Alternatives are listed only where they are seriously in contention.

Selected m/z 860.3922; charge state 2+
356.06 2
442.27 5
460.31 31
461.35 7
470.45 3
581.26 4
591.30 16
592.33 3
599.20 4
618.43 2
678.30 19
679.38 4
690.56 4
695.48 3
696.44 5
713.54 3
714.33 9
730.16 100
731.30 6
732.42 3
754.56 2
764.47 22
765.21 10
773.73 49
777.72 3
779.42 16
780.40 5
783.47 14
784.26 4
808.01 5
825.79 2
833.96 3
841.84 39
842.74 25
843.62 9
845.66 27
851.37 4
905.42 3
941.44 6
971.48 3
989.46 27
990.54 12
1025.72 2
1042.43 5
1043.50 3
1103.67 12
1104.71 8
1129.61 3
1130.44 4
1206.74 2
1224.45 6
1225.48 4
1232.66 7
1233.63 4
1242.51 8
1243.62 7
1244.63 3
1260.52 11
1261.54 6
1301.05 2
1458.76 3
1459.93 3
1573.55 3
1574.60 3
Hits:
* SSSPEENPITSMPSEK | 99%
Share of listed intensity explained: 66%
Taxon: Saccharomyces cerevisiae
Precursor neutral mass: 1718.770 Da
Residues whose order the peaks leave open: P4-E6, P8-I9, P13-E15
Annotation:
356.06 2 unassigned
442.27 5 y4-H2O
460.31 31 y4
461.35 7 y4 M+1
470.45 3 unassigned
581.26 4 unassigned
591.30 16 y5
592.33 3 y5 M+1
599.20 4 b6-H2O
618.43 2 unassigned
678.30 19 y6
679.38 4 y6 M+1
690.56 4 unassigned
695.48 3 unassigned
696.44 5 unassigned
713.54 3 unassigned
714.33 9 b7-NH3
730.16 100 y13++
731.30 6 b7
732.42 3 b7 M+1
754.56 2 unassigned
764.47 22 y14-H2O++
765.21 10 unassigned
773.73 49 y14++
777.72 3 unassigned
779.42 16 y7
780.40 5 y7 M+1
783.47 14 unassigned
784.26 4 unassigned
808.01 5 unassigned
825.79 2 unassigned
833.96 3 unassigned
841.84 39 unassigned
842.74 25 unassigned
843.62 9 unassigned
845.66 27 unassigned
851.37 4 precursor-H2O++
905.42 3 unassigned
941.44 6 b9
971.48 3 y9-H2O
989.46 27 y9
990.54 12 y9 M+1
1025.72 2 unassigned
1042.43 5 b10
1043.50 3 b10 M+1
1103.67 12 y10
1104.71 8 y10 M+1
1129.61 3 b11
1130.44 4 unassigned
1206.74 2 unassigned
1224.45 6 unassigned
1225.48 4 unassigned
1232.66 7 unassigned
1233.63 4 unassigned
1242.51 8 b12-H2O
1243.62 7 unassigned
1244.63 3 unassigned
1260.52 11 b12
1261.54 6 b12 M+1
1301.05 2 unassigned
1458.76 3 y13
1459.93 3 y13 M+1
1573.55 3 b15
1574.60 3 b15 M+1

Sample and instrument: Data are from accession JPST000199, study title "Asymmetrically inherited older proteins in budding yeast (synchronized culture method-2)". The sample was obtained from Saccharomyces cerevisiae. Sample details: run type: fraction series; material: daughter cells; time: one synchronized cell cycle from virgin G1 cells; fraction: 3. The protease here was trypsin. Which instrument? LTQ Orbitrap. Low-resolution MS/MS; allow 0.5 m/z on fragment masses.